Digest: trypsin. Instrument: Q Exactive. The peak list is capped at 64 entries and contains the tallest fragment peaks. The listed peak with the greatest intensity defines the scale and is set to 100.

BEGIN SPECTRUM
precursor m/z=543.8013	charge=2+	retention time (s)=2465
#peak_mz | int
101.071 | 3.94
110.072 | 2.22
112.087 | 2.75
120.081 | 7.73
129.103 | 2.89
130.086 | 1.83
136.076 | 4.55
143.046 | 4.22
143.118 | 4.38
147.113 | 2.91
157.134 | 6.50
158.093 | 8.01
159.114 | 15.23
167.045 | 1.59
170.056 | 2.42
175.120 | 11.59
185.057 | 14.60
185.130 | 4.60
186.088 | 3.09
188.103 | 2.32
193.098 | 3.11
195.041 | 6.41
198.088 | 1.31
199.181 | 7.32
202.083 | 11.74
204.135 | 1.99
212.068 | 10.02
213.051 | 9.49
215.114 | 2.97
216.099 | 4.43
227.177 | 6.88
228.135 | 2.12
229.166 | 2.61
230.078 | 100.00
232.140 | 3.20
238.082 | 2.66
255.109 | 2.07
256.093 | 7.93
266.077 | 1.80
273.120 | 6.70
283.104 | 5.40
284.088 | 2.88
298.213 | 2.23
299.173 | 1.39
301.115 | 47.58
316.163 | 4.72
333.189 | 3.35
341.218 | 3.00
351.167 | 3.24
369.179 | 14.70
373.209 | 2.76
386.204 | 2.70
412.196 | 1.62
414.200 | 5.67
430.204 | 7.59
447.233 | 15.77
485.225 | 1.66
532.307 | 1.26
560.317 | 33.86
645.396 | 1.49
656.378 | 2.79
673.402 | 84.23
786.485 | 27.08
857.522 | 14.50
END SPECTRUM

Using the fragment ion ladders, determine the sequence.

The precursor has m/z 543.8013 and charge 2+, which gives a neutral mass of 1085.588 Da.

Take water plus a proton (19.018) as the start and read the y series from the C-terminus:
y1 175.120: +156.102 = R
y2 232.140: +57.020 = G
y3 333.189: +101.049 = T
y4 447.233: +114.044 = N
y5 560.317: +113.084 = L/I
y6 673.402: +113.085 = L/I
y7 786.485: +113.083 = L/I
y8 857.522: +71.037 = A
From the last y ion to the whole peptide (MH+): 229.07 = maybe D + N; order not shown

Stepping through the b ions from the N-terminus, beginning from a proton (1.007):
b2 230.078: +229.071 = maybe D + N; order not shown
b3 301.115: +71.037 = A
b4 414.200: +113.085 = L/I

That gives {229.071}ALLLNTGR; these steps do not settle the rest. L stands for leucine or isoleucine, which have the same mass.

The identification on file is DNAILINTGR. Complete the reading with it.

229.071 Da is DN, whose residues add up to 229.070.
Calculated mass 1085.583 Da; observed 1085.588 Da.

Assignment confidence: confident
Peak annotations: 112.087 [imm. R-NH3], 157.134 [internal-AI-CO], 158.093 [y1-NH3], 175.120 [y1], 185.130 [internal-AI], 186.088 [internal-NA], 188.103 [internal-NT-CO], 198.088 [internal-NT-H2O], 199.181 [internal-IL-CO], 202.083 [a2], 212.068 [b2-H2O], 213.051 [b2-NH3], 215.114 [y2-NH3], 216.099 [internal-NT], 227.177 [internal-IL], 228.135 [internal-IN], 230.078 [b2], 232.140 [y2], 273.120 [a3], 283.104 [b3-H2O], 284.088 [b3-NH3], 298.213 [internal-AIL], 299.173 [internal-NAI], 301.115 [b3], 316.163 [y3-NH3], 333.189 [y3], 341.218 [internal-LIN], 386.204 [a4], 414.200 [b4], 430.204 [y4-NH3], 447.233 [y4], 560.317 [y5], 656.378 [y6-NH3], 673.402 [y6], 786.485 [y7], 857.522 [y8]